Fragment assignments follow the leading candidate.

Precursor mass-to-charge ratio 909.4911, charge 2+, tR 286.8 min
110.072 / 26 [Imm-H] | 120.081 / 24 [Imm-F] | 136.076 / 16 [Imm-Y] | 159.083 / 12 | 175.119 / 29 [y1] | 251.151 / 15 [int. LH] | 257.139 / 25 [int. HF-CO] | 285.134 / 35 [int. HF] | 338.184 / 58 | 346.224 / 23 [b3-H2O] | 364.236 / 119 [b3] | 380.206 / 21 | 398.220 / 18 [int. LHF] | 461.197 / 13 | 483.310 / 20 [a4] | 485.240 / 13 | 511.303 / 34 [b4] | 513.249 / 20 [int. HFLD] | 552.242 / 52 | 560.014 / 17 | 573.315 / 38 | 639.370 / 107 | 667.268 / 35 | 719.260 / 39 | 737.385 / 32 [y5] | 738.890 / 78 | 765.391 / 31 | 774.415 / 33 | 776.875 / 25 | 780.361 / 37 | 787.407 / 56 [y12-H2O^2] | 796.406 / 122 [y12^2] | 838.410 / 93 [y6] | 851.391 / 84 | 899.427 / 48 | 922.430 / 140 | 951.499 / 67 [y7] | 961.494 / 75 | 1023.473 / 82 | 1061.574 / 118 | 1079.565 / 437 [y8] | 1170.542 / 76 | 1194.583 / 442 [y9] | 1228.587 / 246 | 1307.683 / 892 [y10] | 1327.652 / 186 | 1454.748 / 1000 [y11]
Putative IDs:
1) LLHFLDQLTNWYVR: 99%
Precursor mass error: +2.9 ppm | Share of listed intensity explained: 68% | Backbone bonds with an ion: 9 of 13 | Observed mass: 1816.968 Da | Residues whose order the peaks leave open: N10-V13
Another precursor seems to contribute: LATALVAAM(ox)QEGDAEAFTAALDDFDR/3 at m/z 910.10, with y4 552.242, y5 667.268, y7 851.391, y8 922.430, y9 1023.473, y10 1170.542

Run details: Organisms in this study: Homo sapiens and Toxoplasma gondii RH. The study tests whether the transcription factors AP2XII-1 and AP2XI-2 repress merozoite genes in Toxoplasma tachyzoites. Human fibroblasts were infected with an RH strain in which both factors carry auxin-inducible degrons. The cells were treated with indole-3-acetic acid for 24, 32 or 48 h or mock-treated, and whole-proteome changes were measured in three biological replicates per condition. Recorded for this sample: strain: RH AP2XII-1 mAID / AP2XI-2 mAID; material: infected human foreskin fibroblast cells; genotype: AP2XII-1 and AP2XI-2 conditional double knockdown (auxin-inducible degron); treatment: indole-3-acetic acid (AP2 depletion); time: 48 h; medium: DMEM with 10% fetal bovine serum. Cleavage enzyme: trypsin. The experiment used Q Exactive HF as its mass spectrometer.